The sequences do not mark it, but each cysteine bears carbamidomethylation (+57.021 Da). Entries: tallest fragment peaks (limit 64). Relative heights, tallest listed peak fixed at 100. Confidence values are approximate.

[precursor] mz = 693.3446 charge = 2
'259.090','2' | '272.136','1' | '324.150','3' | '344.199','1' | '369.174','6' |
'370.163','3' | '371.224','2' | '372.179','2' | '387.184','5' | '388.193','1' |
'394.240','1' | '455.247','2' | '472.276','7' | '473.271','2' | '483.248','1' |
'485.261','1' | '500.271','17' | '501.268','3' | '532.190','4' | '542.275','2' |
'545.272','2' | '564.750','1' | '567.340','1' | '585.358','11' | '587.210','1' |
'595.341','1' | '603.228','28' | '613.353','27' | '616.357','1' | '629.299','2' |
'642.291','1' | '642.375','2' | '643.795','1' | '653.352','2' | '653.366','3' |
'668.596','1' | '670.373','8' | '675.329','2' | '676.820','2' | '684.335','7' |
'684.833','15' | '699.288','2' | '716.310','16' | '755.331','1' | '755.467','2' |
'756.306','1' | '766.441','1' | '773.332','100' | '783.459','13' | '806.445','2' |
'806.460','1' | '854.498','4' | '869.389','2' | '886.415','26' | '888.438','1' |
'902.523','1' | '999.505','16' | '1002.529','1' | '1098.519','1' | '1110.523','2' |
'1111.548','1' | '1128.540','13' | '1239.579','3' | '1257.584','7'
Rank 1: KEELIGIAY[Phospho]NR (confident)
Modifications: phosphorylation on Y9 | Formula: C58H97N16O21P | Monoisotopic mass: 1384.6752 Da | Mass error: -0.4 ppm | Intensity explained: 88% | Bonds covered: 8 of 10 | From protein: Fermitin family homolog 2 (FERMT2, Q96AC1) | Observed mass: 1384.675 Da | Residues whose order the peaks leave open: Y9-R11
Peak assignments: 259.090 [internal-EE], 272.136 [y2-NH3], 369.174 [b3-H2O], 370.163 [b3-NH3], 387.184 [b3], 472.276 [a4], 483.248 [b4-NH3], 485.261 [internal-EELI], 500.271 [b4], 532.190 [y3], 585.358 [a5], 595.341 [b5-H2O], 603.228 [y4], 613.353 [b5], 629.299 [y10++], 653.352 [b6-NH3], 670.373 [b6], 684.335 [precursor-H2O++], 684.833 [precursor-NH3++], 699.288 [y5-NH3], 716.310 [y5], 755.467 [a7], 756.306 [y6-NH3], 773.332 [y6], 783.459 [b7], 854.498 [b8], 869.389 [y7-NH3], 886.415 [y7], 999.505 [y8], 1110.523 [y9-H2O], 1128.540 [y9], 1239.579 [y10-H2O], 1257.584 [y10]

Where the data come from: The sample under study is from Homo sapiens. Enzyme used for proteolysis: trypsin. Run on autoflex.